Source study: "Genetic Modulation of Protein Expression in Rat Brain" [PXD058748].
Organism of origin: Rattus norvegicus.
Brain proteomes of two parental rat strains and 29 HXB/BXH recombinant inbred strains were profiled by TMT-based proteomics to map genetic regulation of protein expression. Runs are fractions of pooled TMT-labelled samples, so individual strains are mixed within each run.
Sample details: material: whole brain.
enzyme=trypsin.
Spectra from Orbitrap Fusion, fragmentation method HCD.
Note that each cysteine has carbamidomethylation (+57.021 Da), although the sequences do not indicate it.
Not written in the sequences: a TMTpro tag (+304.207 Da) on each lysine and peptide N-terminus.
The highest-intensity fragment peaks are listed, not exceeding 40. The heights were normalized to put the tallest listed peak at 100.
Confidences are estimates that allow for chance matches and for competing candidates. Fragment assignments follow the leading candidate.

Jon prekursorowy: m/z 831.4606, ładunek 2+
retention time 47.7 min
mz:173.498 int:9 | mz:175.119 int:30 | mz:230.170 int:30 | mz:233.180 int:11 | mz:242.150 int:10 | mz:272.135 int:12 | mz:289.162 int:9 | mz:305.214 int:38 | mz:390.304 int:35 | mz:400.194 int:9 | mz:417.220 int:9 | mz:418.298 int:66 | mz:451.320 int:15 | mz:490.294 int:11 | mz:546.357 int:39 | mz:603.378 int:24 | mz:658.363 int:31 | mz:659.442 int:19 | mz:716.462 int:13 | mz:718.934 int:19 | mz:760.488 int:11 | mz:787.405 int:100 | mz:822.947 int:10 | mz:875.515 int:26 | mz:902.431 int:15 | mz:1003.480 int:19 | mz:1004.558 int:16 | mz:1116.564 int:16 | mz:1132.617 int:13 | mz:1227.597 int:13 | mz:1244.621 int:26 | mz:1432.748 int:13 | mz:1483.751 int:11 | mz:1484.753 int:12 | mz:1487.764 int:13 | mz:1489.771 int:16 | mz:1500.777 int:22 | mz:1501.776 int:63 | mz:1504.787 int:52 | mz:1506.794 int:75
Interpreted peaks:
  175.119 y1
  289.162 y2
  417.220 y3
  658.363 y5
  787.405 y6
  902.431 y7
  1003.480 y8
  1116.564 y9
  1244.621 y10
  418.298 b1
  546.357 b2
  659.442 b3
  760.488 b4
  875.515 b5
  1004.558 b6
  1132.617 b7
  272.135 y2-NH3
  400.194 y3-NH3
  1227.597 y10-NH3
  390.304 a1
  822.947 prec-NH3²⁺
  242.150 int. QL
  305.214 intact tag
Suggested sequence: LQLTDEQLQNR (99%)
Molecular formula: C64[13C]7H121N19[15N]2O24
Theoretical neutral mass: 1660.9069 Da
Precursor mass error: -0.1 ppm
Matched intensity: 58%
Neutral mass: 1660.907 Da
Residues the ladder does not order: none